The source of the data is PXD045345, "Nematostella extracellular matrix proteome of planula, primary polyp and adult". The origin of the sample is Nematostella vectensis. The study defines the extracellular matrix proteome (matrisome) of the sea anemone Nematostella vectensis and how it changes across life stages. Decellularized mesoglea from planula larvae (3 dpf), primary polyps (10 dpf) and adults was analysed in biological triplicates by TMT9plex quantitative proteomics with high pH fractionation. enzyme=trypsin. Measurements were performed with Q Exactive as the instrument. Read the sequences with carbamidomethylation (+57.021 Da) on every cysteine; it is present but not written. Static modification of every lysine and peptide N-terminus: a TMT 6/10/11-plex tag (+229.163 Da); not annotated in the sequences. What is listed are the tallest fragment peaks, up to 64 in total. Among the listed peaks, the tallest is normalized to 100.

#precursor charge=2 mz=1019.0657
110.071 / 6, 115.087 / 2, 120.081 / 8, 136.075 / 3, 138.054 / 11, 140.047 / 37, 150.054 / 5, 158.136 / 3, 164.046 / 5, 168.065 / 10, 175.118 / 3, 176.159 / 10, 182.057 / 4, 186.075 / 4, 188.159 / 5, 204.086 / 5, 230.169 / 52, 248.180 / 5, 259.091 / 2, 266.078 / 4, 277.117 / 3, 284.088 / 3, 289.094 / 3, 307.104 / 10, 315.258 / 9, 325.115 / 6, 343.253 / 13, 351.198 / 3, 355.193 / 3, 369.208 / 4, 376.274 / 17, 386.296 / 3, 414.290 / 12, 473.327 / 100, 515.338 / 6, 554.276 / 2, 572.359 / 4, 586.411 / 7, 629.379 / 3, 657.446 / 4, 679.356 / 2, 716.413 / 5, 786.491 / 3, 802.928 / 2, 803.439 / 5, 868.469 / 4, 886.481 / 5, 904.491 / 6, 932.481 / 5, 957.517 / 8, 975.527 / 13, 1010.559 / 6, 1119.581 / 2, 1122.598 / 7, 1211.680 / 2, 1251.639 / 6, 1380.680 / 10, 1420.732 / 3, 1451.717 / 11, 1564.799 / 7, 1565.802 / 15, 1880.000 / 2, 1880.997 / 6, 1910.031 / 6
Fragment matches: y(1) = 376.274; y(2) = 473.327; y(3) = 586.411; y(4) = 657.446; y(5) = 786.491; b(1) = 343.253; b(2) = 414.290; b(3) = 515.338; b(4) = 572.359; b(5) = 629.379; b(6) = 716.413; b(7) = 803.439; b(8) = 904.491; b(9) = 975.527; b(10) = 1122.598; b(11) = 1251.639; b(12) = 1380.680; b(13) = 1451.717; b(14) = 1564.799; b(8)-H2O = 886.481; b(9)-H2O = 957.517; a(1) = 315.258; a(2) = 386.296; precursor-NH3(2+) = 1010.559; internal EE = 259.091; internal FE = 277.117; Imm-F = 120.081; intact tag = 230.169
Interpretation: LATGGSSTAFEEAIPK [99%]
Molecular formula: C85[13C]8H151N19[15N]2O29
Mass error: -1.3 ppm
Share of listed intensity explained: 62%
Cleavages seen: 15 of 15
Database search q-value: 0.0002
Protein match: Aspartyl aminopeptidase (NEMVEDRAFT_v1g238321, A7RHL4)
Residues: 320-335
Order not fixed by the main ion series: none